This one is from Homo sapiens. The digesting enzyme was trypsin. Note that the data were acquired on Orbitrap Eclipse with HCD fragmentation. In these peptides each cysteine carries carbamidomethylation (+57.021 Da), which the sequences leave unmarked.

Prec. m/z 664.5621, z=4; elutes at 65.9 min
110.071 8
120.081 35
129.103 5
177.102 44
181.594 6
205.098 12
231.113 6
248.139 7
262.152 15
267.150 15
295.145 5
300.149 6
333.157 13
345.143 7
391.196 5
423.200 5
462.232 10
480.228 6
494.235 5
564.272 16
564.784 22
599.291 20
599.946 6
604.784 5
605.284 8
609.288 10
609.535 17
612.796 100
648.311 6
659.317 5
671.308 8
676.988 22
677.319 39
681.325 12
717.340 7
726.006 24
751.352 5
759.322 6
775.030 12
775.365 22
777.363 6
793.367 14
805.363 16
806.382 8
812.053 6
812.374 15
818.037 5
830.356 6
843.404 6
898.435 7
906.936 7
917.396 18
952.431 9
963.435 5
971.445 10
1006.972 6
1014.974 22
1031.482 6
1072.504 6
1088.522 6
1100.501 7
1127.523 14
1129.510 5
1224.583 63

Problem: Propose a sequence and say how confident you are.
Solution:
1) GFQFFSEQVSHHPPISACHAESR [high]

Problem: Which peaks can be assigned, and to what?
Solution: 262.152 (y2) | 391.196 (y3) | 462.232 (y4) | 599.291 (y5) | 300.149 (y5++) | 759.322 (y6) | 830.356 (y7) | 917.396 (y8) | 1127.523 (y10) | 564.272 (y10++) | 1224.583 (y11) | 612.796 (y11++) | 681.325 (y12++) | 793.367 (y14++) | 906.936 (y16++) | 1014.974 (y18++) | 676.988 (y18+++) | 726.006 (y19+++) | 775.030 (y20+++) | 205.098 (b2) | 333.157 (b3) | 480.228 (b4) | 609.288 (b16+++) | 177.102 (a2) | 267.150 (int FF-CO) | 295.145 (int FF) | 345.143 (int SEQ) | 110.071 (imm(H)) | 120.081 (imm(F)) | 677.319 (y18+++ 13C) | 775.365 (y20+++ 13C)

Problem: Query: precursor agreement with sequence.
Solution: The mass error is +4.1 ppm, as the calculated m/z is 664.5594.

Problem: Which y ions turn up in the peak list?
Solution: y2, y3, y4, y5, y6, y7, y8, y10, y11, y12, y14, y16, y18, y19 and y20.